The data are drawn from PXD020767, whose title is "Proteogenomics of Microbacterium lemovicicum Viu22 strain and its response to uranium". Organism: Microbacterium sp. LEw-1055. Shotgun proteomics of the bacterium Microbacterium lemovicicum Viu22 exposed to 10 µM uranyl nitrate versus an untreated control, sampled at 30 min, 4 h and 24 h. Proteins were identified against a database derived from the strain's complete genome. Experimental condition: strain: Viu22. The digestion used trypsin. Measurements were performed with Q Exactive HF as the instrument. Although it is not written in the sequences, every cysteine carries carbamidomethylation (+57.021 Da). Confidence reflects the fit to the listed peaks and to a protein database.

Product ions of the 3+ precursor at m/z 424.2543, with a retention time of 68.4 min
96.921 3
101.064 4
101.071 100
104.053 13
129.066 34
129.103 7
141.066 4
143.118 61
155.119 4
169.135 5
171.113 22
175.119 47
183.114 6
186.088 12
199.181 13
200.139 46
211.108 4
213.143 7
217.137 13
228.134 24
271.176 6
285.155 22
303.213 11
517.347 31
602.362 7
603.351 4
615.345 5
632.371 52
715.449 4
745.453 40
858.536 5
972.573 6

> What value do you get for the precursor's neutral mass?
The m/z less the proton mass (1.00728), all multiplied by 3, is 1269.741 Da.

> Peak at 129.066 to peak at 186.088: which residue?
Observed difference: 57.022. Matching residue: glycine (G). Residue mass: 57.021.

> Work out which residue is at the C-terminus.
R, arginine.

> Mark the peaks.
175.119 (y1+), 303.213 (y2+), 517.347 (y4+), 632.371 (y5+), 745.453 (y6+), 858.536 (y7+), 972.573 (y8+), 129.066 (b2+), 186.088 (b3+), 200.139 (y3-NH3++), 615.345 (y5-NH3+), 101.071 (a2+), 143.118 (GL-CO internal), 171.113 (GL internal), 228.134 (LN internal), 285.155 (GLN internal)

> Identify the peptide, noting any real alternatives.
GAGLNLIDTIKR
ID confidence: firm, 99%

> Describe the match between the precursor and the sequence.
Compared with the calculated m/z (424.2541), the error amounts to +0.5 ppm.

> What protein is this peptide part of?
ABC transporter ATP-binding protein (NS220_15940, A0A147ETI9, Microbacterium testaceum), residues 360 to 371; it is shared, with other genes numbering 3.

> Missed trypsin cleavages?
1 missed, following K11.

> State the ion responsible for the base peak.
The peak at m/z 101.071 belongs to a2+, i.e. the first 2 residues (GA), charge 1+, minus CO.